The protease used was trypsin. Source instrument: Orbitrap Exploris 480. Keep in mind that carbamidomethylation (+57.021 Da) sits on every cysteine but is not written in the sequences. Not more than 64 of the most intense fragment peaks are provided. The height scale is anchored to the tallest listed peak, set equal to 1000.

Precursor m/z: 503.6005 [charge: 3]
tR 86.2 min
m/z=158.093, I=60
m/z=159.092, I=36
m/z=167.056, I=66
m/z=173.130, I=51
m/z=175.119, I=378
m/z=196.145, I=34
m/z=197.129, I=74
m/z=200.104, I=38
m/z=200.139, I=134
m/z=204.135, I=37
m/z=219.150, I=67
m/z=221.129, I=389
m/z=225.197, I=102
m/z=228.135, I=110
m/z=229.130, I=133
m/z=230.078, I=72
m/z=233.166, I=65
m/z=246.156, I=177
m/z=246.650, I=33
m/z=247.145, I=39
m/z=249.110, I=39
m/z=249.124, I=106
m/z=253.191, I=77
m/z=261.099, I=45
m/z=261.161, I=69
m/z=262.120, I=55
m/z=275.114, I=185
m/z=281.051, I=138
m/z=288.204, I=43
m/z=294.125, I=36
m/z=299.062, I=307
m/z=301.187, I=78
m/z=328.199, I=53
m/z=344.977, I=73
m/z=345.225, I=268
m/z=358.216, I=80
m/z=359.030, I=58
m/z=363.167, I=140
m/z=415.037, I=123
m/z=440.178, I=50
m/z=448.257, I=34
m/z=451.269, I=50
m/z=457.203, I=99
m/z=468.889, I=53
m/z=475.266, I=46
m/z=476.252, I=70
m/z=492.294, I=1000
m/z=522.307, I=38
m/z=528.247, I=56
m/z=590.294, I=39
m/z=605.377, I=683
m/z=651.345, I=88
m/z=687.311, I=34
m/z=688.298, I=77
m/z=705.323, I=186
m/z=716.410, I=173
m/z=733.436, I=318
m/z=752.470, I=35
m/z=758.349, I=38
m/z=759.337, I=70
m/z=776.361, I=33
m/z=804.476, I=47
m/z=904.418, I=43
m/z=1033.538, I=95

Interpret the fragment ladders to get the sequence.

In neutral form, the 3+ precursor at m/z 503.6005 has a mass of 1507.780 Da.

y ions read from the C-terminal end; the starting point is water plus a proton (19.018):
y1 175.119: +156.101 = R
y2 246.156: +71.037 = A
y3 345.225: +99.069 = V
y4 492.294: +147.069 = F
y5 605.377: +113.083 = L/I
y6 733.436: +128.059 = Q
y7 804.476: +71.040 = A
y9 1033.538: +229.062 = possibly D + N
Remaining mass between the last y ion and MH+: 475.25 = an open gap

b series, read from the N-terminus, beginning at a proton (1.007):
b2 249.124: +248.117 = possibly F + T
b3 363.167: +114.043 = N
b4 476.252: +113.085 = L/I
b5 590.294: +114.042 = N
b6 705.323: +115.029 = D
b7 776.361: +71.038 = A
b8 904.418: +128.057 = Q

What the steps support is {248.117}NLNDAQLFVAR; they leave the rest open. Any L could be I.

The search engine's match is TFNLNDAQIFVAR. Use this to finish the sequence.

TF accounts for the 248.117 gap (calc. 248.116).
Calculated mass 1507.778 Da; observed 1507.780 Da.

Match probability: 0.99
Annotated peaks: 158.093: y1-NH3 | 175.119: y1 | 200.104: int AQ | 200.139: int NL-CO | 219.150: int FV-CO | 221.129: a2 | 228.135: int NL | 229.130: y2-NH3 | 230.078: int ND | 233.166: int IF-CO | 246.156: y2 | 246.650: y4^2 | 247.145: int FV | 249.124: b2 | 261.161: int IF | 262.120: int FN | 328.199: y3-NH3 | 345.225: y3 | 363.167: b3 | 448.257: a4 | 457.203: int NLND | 475.266: y4-NH3 | 476.252: b4 | 492.294: y4 | 590.294: b5 | 605.377: y5 | 687.311: b6-H2O | 688.298: b6-NH3 | 705.323: b6 | 716.410: y6-NH3 | 733.436: y6 | 758.349: b7-H2O | 759.337: b7-NH3 | 776.361: b7 | 804.476: y7 | 904.418: b8 | 1033.538: y9